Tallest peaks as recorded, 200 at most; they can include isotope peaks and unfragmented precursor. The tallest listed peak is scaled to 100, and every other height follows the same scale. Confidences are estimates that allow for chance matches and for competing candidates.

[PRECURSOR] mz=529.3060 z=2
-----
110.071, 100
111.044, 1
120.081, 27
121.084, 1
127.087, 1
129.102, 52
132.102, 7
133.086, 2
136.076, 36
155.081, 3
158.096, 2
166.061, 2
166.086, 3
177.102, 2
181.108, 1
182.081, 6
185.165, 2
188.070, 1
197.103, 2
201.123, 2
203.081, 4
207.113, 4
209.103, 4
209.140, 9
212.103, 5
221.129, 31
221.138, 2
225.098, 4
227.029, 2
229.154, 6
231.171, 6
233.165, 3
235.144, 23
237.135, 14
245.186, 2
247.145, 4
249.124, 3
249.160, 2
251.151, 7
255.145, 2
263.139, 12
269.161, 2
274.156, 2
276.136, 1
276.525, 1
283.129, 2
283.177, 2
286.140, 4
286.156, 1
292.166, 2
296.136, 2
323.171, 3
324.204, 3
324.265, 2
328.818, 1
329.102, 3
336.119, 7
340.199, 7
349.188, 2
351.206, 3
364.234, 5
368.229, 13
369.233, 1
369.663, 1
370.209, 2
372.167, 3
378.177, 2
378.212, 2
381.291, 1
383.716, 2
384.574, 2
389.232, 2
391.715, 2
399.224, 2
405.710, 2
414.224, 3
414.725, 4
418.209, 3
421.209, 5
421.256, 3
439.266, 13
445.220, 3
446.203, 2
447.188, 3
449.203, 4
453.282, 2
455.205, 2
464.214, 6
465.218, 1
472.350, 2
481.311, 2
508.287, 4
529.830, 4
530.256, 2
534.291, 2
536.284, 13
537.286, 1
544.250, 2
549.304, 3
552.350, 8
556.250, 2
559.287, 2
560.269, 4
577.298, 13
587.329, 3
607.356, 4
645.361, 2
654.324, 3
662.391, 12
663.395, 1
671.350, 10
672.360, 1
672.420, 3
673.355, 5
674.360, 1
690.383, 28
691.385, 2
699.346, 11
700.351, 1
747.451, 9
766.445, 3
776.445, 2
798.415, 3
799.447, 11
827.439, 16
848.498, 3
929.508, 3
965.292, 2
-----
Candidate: KYGDILHVI - 99%
Elemental formula: C50H80N12O13
Mass error: +0.6 ppm
Explained intensity: 42%
Cleavages seen: 8 of 8
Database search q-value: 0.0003
Species: Homo sapiens
Measured neutral mass: 1056.597 Da
Explained peaks:
132.102 → y1
231.171 → y2
368.229 → y3
481.311 → y4
766.445 → y7
929.508 → y8
292.166 → b2
349.188 → b3
464.214 → b4
577.298 → b5
690.383 → b6
827.439 → b7
414.224 → b7(2+)
274.156 → b2-H2O
446.203 → b4-H2O
447.188 → b4-NH3
559.287 → b5-H2O
560.269 → b5-NH3
673.355 → b6-NH3
405.710 → b7-NH3(2+)
549.304 → a5
662.391 → a6
799.447 → a7
286.140 → internal GDI
336.119 → internal YGD
364.234 → internal ILH
399.224 → internal GDIL
449.203 → internal YGDI
110.071 → imm(H)
136.076 → imm(Y)
369.233 → y3 isotope
465.218 → b4 isotope
663.395 → a6 isotope
674.360 → b6-NH3 isotope
691.385 → b6 isotope

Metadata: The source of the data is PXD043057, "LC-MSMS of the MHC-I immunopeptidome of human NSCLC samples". This one is from Homo sapiens. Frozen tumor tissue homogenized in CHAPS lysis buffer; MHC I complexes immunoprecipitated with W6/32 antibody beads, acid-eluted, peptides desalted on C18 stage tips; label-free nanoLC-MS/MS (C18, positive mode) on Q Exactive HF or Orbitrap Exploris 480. Sample conditions: material: lung tumor tissue; clinical group: non-small cell lung carcinoma; extract: MHC class I immunoprecipitation (W6/32), eluted peptides. No protease step here; the peptides were measured undigested.